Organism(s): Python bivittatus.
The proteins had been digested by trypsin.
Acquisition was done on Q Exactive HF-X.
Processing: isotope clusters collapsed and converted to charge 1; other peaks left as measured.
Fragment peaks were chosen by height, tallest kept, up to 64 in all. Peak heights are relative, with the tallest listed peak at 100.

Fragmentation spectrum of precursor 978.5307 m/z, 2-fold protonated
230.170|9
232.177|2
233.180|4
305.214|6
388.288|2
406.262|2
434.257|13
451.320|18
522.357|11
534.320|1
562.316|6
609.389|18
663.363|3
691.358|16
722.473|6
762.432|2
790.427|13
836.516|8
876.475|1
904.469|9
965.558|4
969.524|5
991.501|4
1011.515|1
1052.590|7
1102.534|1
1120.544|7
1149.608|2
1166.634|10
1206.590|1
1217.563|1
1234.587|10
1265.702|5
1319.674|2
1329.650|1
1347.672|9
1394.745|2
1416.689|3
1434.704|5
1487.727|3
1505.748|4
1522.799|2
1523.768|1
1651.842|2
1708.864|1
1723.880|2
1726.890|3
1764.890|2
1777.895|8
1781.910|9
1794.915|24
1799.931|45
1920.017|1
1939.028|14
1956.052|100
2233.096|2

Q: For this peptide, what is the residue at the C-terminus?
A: The residue is lysine (K).

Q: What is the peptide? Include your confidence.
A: (tmtpro)-EQEVNSENLSAK(tmtpro) - 0.99

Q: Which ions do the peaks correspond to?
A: tag ion 305.214, a1 406.262, b1 434.257, y1 451.320, y2 522.357, a2 534.320, b2 562.316, y3 609.389, a3 663.363, b3 691.358, y4 722.473, a4 762.432, b4 790.427, y5 836.516, a5 876.475, b5 904.469, y6 965.558, precursor-H2O++ 969.524, b6 991.501, y7 1052.590, b7-H2O 1102.534, b7 1120.544, y8-NH3 1149.608, y8 1166.634, a8 1206.590, b8-NH3 1217.563, b8 1234.587, y9 1265.702, a9 1319.674, b9-H2O 1329.650, b9 1347.672, y10 1394.745, b10-H2O 1416.689, b10 1434.704, b11-H2O 1487.727, b11 1505.748, y11 1522.799, precursor 1956.052

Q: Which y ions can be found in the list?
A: y1, y2, y3, y4, y5, y6, y7, y8, y9, y10 and y11.

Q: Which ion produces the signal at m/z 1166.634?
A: Ion: y8. m/z: 1166.634. Corresponds to the last 8 residues (NSENLSAK), charge 1+.

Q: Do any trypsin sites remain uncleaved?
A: It has none.